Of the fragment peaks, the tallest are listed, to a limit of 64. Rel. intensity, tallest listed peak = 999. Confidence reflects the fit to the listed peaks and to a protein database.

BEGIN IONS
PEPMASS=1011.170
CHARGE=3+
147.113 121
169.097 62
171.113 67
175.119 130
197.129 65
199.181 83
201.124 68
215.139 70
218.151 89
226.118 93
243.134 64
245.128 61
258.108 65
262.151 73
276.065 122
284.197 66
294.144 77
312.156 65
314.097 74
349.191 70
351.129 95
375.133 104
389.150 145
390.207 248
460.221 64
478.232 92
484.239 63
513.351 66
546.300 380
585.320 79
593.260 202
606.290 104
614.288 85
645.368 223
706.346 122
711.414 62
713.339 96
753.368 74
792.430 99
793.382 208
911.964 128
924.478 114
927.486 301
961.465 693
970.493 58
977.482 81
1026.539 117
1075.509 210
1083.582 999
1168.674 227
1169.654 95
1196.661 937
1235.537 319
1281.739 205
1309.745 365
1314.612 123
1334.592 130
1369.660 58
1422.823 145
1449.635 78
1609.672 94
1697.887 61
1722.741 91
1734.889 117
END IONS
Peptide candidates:
1) LGRPSLSSEVGIIIC(cam)DVC(cam)NPASLDEMAK (prob. 99%)
Modifications: carbamidomethylation on C15 and carbamidomethylation on C18
Intensity explained: 65%
Species: Cricetulus griseus
Observed mass: 3030.488 Da
What each peak is: y1 147.113 | y2 218.151 | y3 349.191 | y4 478.232 | y5 593.260 | y6 706.346 | y7 793.382 | y9 961.465 | y10 1075.509 | y11 1235.537 | y12 1334.592 | y13 1449.635 | y14 1609.672 | y15 1722.741 | b2 171.113 | b7 711.414 | b9 927.486 | b11 1083.582 | b12 1196.661 | b13 1309.745 | b14 1422.823 | b16 1697.887 | y2-17 201.124 | y4-18 460.221 | b18-17(2+) 970.493 | a12 1168.674 | int PA 169.097 | int C(cam)D 276.065 | int GII 284.197 | int C(cam)DV 375.133 | int IC(cam)D 389.150 | int PASLD 484.239

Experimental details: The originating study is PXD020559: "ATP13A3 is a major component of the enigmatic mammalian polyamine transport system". The material is from Cricetulus griseus. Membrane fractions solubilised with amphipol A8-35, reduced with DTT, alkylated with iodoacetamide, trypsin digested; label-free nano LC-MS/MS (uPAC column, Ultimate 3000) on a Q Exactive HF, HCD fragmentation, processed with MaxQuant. Conditions of this sample: strain: CHO cells; material: cells; extract: membrane fraction. Proteolysis was carried out with trypsin. The mass spectrometer used for acquisition was Q Exactive HF. Where isotope peaks gave a fragment's charge, it was converted to its singly charged m/z.